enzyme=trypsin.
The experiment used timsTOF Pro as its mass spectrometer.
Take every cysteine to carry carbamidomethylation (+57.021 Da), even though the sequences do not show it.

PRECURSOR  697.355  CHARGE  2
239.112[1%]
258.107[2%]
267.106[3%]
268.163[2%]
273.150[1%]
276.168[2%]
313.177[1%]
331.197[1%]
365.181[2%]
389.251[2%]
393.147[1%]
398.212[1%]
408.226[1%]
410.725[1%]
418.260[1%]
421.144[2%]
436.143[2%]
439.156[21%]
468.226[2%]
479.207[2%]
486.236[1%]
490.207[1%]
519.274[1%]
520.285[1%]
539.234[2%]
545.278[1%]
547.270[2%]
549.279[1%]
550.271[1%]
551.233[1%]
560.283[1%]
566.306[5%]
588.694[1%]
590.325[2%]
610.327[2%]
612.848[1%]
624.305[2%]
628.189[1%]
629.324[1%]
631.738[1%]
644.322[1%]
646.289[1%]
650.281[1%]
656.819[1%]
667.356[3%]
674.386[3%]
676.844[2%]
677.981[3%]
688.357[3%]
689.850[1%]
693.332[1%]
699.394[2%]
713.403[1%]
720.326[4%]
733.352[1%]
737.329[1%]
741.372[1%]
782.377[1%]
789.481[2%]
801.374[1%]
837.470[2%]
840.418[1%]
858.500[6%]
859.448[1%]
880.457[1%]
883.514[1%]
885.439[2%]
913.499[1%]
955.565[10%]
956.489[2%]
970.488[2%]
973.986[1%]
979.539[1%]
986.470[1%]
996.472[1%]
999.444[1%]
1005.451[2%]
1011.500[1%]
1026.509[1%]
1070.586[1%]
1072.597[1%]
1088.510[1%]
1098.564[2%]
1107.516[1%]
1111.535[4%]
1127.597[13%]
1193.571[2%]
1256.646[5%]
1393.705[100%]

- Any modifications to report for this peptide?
  No reportable modification.

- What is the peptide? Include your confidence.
  HEGDPALLGDTIR
Chance of being right: 99%

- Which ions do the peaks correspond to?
  389.251 -> y3, 674.386 -> y6, 858.500 -> y8, 955.565 -> y9, 1070.586 -> y10, 1127.597 -> y11, 1256.646 -> y12, 267.106 -> b2, 439.156 -> b4, 720.326 -> b7, 1005.451 -> b10, 421.144 -> b4-H2O, 1088.510 -> b11-H2O, 239.112 -> a2, 688.357 -> precursor-H2O^2, 1393.705 -> precursor

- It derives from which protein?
  AraC-family transcriptional regulator (CCNA_02611, A0A0H3CCK2), residues 158 to 170.

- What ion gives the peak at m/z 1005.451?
  The signal at m/z 1005.451 corresponds to b10, namely the first 10 residues (HEGDPALLGD), charge 1+.